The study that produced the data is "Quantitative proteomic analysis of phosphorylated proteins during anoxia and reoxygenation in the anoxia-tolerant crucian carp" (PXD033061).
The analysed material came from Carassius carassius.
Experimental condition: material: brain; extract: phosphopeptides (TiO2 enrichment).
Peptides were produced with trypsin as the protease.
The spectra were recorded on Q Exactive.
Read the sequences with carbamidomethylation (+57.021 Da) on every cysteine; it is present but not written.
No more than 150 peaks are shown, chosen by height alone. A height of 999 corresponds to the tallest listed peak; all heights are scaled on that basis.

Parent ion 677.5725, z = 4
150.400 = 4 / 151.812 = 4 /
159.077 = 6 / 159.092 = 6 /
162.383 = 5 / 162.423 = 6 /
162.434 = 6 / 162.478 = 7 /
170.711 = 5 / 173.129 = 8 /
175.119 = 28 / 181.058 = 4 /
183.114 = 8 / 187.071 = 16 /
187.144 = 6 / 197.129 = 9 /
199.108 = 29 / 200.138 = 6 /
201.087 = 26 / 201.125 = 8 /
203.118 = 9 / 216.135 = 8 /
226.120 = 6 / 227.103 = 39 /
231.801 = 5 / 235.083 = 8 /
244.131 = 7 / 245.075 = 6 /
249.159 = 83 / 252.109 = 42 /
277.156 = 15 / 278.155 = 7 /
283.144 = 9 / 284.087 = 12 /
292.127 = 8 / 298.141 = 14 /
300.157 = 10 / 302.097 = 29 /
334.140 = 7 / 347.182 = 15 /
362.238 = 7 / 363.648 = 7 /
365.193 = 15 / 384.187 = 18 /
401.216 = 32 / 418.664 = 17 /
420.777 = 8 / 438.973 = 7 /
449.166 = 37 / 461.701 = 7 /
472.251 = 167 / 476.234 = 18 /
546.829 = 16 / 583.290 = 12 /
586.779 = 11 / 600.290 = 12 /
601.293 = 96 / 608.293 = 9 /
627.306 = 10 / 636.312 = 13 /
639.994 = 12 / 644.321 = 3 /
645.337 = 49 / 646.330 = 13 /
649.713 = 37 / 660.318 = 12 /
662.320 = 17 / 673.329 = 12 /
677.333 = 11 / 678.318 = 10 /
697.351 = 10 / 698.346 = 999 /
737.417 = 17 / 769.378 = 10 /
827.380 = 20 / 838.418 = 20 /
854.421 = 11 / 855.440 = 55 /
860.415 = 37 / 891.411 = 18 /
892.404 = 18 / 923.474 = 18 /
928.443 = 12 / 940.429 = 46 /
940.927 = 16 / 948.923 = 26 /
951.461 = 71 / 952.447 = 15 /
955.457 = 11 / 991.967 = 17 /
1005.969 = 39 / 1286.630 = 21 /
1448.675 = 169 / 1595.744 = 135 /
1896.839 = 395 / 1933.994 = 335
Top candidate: HNIKKDDGTFYEFGEDIPEAPER
Confidence: very strong
Chemical formula: C120H175N31O41
Calculated monoisotopic mass: 2706.2562 Da
Share of listed intensity explained: 64%
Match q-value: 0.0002
Matched peaks: 159.077 internal GT, 175.119 y1, 187.071 internal GE, 199.108 internal PE-CO, 201.087 internal EA, 216.135 internal KD-CO, 227.103 internal PE, 235.083 b2-NH3, 244.131 internal KD, 245.075 internal ED, 252.109 b2, 284.087 internal GED-H2O, 298.141 internal PEA, 302.097 internal GED, 334.140 internal EFG, 347.182 b3-H2O, 365.193 b3, 384.187 y3-NH3, 401.216 y3, 449.166 internal FGED, 472.251 y4, 601.293 y5, 660.318 b11^2, 698.346 y6, 891.411 b15^2, 948.923 b16^2, 1448.675 b12, 1595.744 b13, 1896.839 b16